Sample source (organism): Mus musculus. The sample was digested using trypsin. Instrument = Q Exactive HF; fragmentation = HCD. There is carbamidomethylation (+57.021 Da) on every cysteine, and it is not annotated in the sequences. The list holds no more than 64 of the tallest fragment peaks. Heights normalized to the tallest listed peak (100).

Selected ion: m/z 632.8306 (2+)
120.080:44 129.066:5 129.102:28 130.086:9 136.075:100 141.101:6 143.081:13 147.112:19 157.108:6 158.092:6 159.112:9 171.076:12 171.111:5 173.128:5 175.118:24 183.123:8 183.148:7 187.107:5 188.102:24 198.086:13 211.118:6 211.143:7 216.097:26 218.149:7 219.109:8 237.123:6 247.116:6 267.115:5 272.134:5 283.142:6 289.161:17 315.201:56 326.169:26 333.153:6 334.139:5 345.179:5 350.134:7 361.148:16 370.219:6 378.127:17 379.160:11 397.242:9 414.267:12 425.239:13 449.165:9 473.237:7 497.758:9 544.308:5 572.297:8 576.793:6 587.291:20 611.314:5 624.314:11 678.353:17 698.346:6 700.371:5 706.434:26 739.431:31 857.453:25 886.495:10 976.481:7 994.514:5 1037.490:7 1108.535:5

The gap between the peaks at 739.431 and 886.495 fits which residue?
The residue matching the gap of 147.064 is phenylalanine (F), residue mass 147.068.

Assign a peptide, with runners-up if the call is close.
NTYFPLDVPAK - very strong

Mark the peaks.
147.112 → y1
218.149 → y2
315.201 → y3
414.267 → y4
739.431 → y7
370.219 → y7 2+
886.495 → y8
216.097 → b2
379.160 → b3
129.102 → y1-H2O
130.086 → y1-NH3
397.242 → y4-NH3
198.086 → b2-H2O
361.148 → b3-H2O
188.102 → a2
624.314 → precursor-NH3 2+
183.148 → int. PL-CO
211.143 → int. PL
326.169 → int. PLD
425.239 → int. PLDV
473.237 → int. FPLD
120.080 → immonium F
136.075 → immonium Y